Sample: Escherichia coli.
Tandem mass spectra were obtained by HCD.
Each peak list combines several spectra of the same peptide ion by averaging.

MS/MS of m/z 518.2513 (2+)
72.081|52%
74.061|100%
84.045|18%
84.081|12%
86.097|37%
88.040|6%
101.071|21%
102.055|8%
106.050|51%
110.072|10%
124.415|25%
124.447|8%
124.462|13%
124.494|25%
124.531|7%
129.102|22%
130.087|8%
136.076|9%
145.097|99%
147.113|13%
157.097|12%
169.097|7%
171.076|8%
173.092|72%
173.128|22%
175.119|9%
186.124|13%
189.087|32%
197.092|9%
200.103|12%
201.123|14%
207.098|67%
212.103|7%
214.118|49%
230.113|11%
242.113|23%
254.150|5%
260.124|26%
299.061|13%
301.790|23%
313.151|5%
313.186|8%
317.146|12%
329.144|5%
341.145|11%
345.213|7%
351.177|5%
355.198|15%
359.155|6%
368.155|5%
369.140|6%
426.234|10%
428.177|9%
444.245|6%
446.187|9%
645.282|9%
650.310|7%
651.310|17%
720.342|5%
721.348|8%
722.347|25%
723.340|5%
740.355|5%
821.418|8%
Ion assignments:
106.05 → y1 +S
207.10 → y2 +T
173.09 → b2 +TA
260.12 → b3 +S
444.25 → b5 +LA
88.04 → y1-H2O
189.09 → y2-H2O
317.15 → y4-H2O
446.19 → y5-H2O
645.28 → y7-H2O
242.11 → b3-H2O
355.20 → b4-H2O
426.23 → b5-H2O
740.36 → b8-H2O
74.06 → a1
145.10 → a2
173.13 → int SL-CO
200.10 → int AQ
201.12 → int SL
212.10 → int GAT-H2O
230.11 → int GAT
313.19 → int LAQ
329.14 → int AQE
359.16 → int EGAT
84.05 → imm(E-H2O)
86.10 → imm(L/I)
101.07 → imm(Q)
102.06 → imm(E)
Interpretation: TASLAQEGATS
ID confidence: 99%
Formula: C41H70N12O19
Cleavages seen: 5 of 10
Protein: Type-1 fimbrial protein, A chain (fimA, P04128)
Location: 62-72
Protein's organism: Escherichia coli
Order not shown by the fragments: T1-A2, L4-A5, Q6-A9